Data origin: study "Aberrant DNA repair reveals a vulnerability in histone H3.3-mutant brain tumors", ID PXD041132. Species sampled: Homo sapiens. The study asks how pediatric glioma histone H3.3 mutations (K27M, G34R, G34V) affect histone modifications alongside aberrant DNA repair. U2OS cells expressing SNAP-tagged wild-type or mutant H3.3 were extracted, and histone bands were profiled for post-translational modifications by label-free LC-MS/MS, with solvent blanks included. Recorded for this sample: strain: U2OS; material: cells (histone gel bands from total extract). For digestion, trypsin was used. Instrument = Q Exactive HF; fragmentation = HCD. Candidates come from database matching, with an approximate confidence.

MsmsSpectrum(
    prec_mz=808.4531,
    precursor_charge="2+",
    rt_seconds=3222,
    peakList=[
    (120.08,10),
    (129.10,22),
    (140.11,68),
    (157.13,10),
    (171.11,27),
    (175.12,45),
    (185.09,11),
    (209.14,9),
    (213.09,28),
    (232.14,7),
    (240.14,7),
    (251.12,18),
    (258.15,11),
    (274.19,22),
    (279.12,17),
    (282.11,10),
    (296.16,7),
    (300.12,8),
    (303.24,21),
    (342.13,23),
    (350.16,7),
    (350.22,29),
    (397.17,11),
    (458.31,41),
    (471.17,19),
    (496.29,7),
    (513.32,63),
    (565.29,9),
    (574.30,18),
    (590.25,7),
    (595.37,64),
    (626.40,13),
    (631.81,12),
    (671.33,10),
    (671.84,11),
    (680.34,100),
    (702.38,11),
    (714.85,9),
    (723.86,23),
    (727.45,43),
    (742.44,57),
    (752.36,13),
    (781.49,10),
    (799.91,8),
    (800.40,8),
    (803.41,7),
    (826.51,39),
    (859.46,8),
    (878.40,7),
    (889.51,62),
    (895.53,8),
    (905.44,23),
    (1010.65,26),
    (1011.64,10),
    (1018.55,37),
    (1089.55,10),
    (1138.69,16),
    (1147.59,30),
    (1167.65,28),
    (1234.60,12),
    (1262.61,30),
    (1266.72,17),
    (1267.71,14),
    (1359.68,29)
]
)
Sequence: MFAQQK[Propionyl]VTLPK[Propionyl]GR (prob. 90%)
Modified residues: propionylation on K6 and propionylation on K11; Molecular formula: C73H122N20O19S; Theoretical neutral mass: 1614.8916 Da; Cleavages seen: 10 of 12; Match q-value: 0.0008; Protein match: Replication factor C subunit 2 (RFC2, P35250); Location: 122-134; Taxon: Homo sapiens; Stretches of unproven order: M1-F2, P10-K11
Marked peaks: 120.08 is F immonium, 175.12 is y_1, 232.14 is y_2, 251.12 is a_2, 279.12 is b_2, 350.16 is b_3, 496.29 is y_4-NH3, 513.32 is y_4, 626.40 is y_5, 727.45 is y_6, 826.51 is y_7, 1010.65 is y_8, 1138.69 is y_9